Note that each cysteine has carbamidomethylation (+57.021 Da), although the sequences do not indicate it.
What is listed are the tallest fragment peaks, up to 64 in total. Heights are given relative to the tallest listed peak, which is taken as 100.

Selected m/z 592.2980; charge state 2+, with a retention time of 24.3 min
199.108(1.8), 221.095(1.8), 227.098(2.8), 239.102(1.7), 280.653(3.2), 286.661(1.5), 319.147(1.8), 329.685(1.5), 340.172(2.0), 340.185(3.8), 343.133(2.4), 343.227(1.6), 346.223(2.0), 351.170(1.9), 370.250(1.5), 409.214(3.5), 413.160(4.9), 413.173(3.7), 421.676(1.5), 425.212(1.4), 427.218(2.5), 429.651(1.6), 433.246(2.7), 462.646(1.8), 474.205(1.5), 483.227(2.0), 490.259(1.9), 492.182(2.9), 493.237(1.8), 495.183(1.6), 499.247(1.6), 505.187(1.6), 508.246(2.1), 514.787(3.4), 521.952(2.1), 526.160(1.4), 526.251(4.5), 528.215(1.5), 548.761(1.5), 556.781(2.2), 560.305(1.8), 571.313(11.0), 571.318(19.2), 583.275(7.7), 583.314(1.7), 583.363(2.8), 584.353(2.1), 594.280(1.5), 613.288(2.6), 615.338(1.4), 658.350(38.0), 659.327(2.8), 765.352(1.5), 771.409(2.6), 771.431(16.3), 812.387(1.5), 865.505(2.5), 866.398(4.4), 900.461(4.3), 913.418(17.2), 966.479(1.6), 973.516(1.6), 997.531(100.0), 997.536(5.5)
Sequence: ADPELSPEAVR, 99%
Mods: none; Elemental formula: C50H82N14O19; Theoretical neutral mass: 1182.5881 Da; Protein match: FeaR-family transcriptional regulator (CCNA_00750, A0A0H3C670); Residues: 227-237; Species: Caulobacter vibrioides; Neutral mass: 1182.581 Da; Peptide ends: one end was not made by the enzyme
Annotated peaks:
- y9, 997.53
- y6, 658.35
- y5, 571.32
- y7, 771.43
- b5, 526.25
- y8, 900.46
- internal PEL, 340.19
- b4, 413.17
- b6, 613.29
- internal PELS, 427.22
- y10²⁺, 556.78
- b5-H2O, 508.25
- y9-H2O²⁺, 490.26
- y6²⁺, 329.69

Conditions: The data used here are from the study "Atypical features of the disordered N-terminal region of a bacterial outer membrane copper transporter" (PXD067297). Species: Caulobacter vibrioides NA1000. Protease: trypsin. The measurements were made on timsTOF Pro.